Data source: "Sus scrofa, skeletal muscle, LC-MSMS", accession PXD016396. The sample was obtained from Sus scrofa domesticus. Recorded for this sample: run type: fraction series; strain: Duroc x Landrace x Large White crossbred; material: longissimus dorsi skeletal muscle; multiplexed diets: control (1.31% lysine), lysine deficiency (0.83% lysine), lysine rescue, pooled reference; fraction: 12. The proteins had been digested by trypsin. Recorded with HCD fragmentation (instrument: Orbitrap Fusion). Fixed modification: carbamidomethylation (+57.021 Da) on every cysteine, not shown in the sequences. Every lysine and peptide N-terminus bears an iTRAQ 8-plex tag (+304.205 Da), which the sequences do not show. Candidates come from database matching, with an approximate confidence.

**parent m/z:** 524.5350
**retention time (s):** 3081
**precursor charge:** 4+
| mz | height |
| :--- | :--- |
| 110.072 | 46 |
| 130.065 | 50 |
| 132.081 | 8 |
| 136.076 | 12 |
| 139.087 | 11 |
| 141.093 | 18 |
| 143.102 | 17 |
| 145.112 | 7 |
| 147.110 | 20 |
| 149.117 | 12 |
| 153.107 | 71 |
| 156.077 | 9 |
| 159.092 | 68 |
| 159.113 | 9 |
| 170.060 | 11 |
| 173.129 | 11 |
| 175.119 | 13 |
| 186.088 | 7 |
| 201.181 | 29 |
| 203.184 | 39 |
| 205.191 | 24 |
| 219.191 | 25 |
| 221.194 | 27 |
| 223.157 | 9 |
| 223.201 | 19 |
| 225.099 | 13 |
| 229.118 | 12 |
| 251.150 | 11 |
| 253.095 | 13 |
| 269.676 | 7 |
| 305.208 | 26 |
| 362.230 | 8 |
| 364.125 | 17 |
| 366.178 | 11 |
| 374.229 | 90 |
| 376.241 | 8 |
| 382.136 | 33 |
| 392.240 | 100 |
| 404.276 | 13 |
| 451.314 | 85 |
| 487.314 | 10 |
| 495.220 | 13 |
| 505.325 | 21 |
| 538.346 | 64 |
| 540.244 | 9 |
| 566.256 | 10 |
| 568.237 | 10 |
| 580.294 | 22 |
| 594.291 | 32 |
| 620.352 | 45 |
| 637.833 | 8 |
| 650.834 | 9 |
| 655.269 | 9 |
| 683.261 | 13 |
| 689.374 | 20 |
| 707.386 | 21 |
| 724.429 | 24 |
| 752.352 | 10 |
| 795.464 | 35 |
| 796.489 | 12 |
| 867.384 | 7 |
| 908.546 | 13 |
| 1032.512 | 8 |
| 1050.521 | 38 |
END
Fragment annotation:
451.314 y1
538.346 y2
269.676 y2²⁺
724.429 y3
795.464 y4
908.546 y5
392.240 b1
505.325 b2
620.352 b3
707.386 b4
1050.521 b7
594.291 b8²⁺
650.834 b9²⁺
487.314 b2-H2O
689.374 b4-H2O
1032.512 b7-H2O
229.118 internal ID
251.150 internal HL
364.125 internal EDH-H2O
366.178 internal DHL
382.136 internal EDH
495.220 internal EDHL
110.072 immonium H
159.092 immonium W
305.208 tag ion
Peptide call: SIDSVEDHLAWSK (0.99)
Chemical formula: C79[13C]14H147N23[15N]2O29
Matched intensity: 52%
Observed mass: 2094.111 Da
Residues whose order the peaks leave open: V5-D7